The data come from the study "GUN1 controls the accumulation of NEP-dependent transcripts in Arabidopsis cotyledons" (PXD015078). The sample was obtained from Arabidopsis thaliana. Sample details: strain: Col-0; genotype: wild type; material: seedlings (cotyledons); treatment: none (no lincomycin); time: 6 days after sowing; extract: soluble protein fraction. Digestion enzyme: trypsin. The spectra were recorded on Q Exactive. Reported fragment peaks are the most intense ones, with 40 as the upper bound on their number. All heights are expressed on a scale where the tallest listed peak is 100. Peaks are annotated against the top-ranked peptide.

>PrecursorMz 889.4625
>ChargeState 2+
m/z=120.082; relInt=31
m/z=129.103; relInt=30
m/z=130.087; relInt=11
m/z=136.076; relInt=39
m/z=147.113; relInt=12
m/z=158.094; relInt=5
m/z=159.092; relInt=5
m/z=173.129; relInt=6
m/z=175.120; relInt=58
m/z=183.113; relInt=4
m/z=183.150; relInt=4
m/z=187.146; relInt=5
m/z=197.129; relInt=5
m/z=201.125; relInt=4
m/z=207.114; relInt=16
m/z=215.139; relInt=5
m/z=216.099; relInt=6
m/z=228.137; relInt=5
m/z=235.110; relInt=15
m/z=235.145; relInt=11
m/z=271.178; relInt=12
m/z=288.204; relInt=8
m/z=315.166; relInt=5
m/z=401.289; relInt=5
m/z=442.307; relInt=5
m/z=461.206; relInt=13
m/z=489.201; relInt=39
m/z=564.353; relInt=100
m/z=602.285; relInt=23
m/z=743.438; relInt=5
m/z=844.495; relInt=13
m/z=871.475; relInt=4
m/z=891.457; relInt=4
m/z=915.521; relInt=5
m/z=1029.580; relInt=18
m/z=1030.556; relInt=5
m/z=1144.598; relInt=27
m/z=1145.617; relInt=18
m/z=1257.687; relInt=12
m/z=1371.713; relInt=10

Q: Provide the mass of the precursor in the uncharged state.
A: 1776.910 Da; that is (m/z − 1.00728) times 2.

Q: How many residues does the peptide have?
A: The peptide has 16 residues.

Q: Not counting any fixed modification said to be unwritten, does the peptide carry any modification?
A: No, nothing to report.

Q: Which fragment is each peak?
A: 175.120 is y1+; 288.204 is y2+; 743.438 is y6+; 844.495 is y7+; 915.521 is y8+; 1029.580 is y9+; 1144.598 is y10+; 1257.687 is y11+; 1371.713 is y12+; 235.110 is b2+; 158.094 is y1-NH3+; 271.178 is y2-NH3+; 207.114 is a2+; 120.082 is immonium F

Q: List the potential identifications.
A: SFATNLDNATNELVIR
ID confidence: 98%

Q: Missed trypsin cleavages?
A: It has none.

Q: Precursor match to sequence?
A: That is an error of +5.5 ppm, since the calculated m/z is 889.4576.